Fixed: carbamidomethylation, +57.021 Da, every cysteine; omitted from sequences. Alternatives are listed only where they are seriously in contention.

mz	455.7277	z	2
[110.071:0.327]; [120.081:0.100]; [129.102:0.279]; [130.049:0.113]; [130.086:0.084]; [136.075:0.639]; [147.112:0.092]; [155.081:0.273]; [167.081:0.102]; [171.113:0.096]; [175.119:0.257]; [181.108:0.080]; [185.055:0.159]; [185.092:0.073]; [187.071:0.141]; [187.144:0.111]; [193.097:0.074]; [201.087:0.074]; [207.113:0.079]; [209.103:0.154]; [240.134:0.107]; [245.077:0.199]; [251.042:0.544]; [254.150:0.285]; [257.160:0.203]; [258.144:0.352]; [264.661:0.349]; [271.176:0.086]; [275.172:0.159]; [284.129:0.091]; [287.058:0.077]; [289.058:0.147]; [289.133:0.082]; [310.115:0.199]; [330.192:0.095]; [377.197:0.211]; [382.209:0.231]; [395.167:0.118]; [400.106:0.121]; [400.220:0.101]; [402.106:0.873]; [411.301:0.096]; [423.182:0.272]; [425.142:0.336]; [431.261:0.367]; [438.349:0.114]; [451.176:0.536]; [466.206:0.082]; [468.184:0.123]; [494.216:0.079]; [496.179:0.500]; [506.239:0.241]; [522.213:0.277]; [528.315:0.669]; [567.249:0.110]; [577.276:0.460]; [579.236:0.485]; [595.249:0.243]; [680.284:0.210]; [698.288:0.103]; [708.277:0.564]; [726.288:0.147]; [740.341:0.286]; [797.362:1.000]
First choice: IGYAEAMR (near certain)
Mods: none
Chemical formula: C39H63N11O12S
Intensity explained: 21%
Cleavages seen: 6 of 7
From protein: Aspartate--tRNA(Asp/Asn) ligase (aspS, P9WFW3)
Residues: 272-279
Neutral mass: 909.441 Da
Interpreted peaks: [(136.075, "immonium Y"), (171.113, "b2"), (175.119, "y1"), (289.133, "y2-NH3"), (377.197, "y3"), (506.239, "y4"), (577.276, "y5"), (740.341, "y6"), (797.362, "y7")]

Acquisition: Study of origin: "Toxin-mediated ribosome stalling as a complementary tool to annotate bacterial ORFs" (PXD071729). Origin (species): Mycobacterium tuberculosis H37Rv. The protease here was trypsin. Analysis was carried out on Orbitrap Eclipse.